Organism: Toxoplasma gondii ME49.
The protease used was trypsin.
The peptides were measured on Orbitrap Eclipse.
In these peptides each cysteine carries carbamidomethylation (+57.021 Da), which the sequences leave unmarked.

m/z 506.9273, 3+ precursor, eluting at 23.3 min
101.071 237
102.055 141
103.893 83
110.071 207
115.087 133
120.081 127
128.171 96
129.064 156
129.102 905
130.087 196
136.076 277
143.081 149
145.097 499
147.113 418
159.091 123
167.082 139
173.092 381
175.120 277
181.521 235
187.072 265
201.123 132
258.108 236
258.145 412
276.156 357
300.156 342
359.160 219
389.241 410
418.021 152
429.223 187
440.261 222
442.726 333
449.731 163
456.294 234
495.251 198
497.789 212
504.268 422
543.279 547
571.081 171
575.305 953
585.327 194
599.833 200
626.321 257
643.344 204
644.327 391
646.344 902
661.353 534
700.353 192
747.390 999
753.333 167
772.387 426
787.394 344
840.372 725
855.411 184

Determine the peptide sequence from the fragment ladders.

Precursor: m/z 506.9273; charge: 3+; neutral mass: 1517.760 Da.

Here is the y series, read from the C-terminus and starting from water plus a proton (19.018):
y1 147.113: +128.095 = K
y2 276.156: +129.043 = E
y3 389.241: +113.085 = L/I
y4 504.268: +115.027 = D
y5 575.305: +71.037 = A
y6 646.344: +71.039 = A
y7 747.390: +101.046 = T
The gap from the last y ion to the whole peptide (MH+) is 771.38, which corresponds to a gap that this step does not resolve

b ladder as read from the N-terminus, with a proton (1.007) as the base:
b? 543.279: +542.272 = a gap that this step does not resolve
b? 644.327: +101.048 = T
b? 772.387: +128.060 = Q

The steps fix [gap 542.272]TQTAADLEK, where a mass stands for residues that they leave open. Read L as L or I.

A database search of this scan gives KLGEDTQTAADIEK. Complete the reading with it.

542.272 Da is KLGED, whose residues add up to 542.270.
Calculated mass 1517.757 Da; observed 1517.760 Da.

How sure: near certain
Fragment assignments: 101.071 is immonium Q | 102.055 is immonium E | 115.087 is int(AA-CO) | 129.102 is y1-H2O | 130.087 is y1-NH3 | 143.081 is int(AA) | 145.097 is int(TA-CO) | 147.113 is y1 | 173.092 is int(TA) | 187.072 is int(GE) | 258.108 is int(AAD) | 258.145 is y2-H2O | 276.156 is y2 | 300.156 is int(LGE) | 359.160 is int(TAAD) | 389.241 is y3 | 429.223 is y8-H2O²⁺ | 504.268 is y4 | 543.279 is b5 | 575.305 is y5 | 626.321 is b6-H2O | 644.327 is b6 | 646.344 is y6 | 747.390 is y7 | 772.387 is b7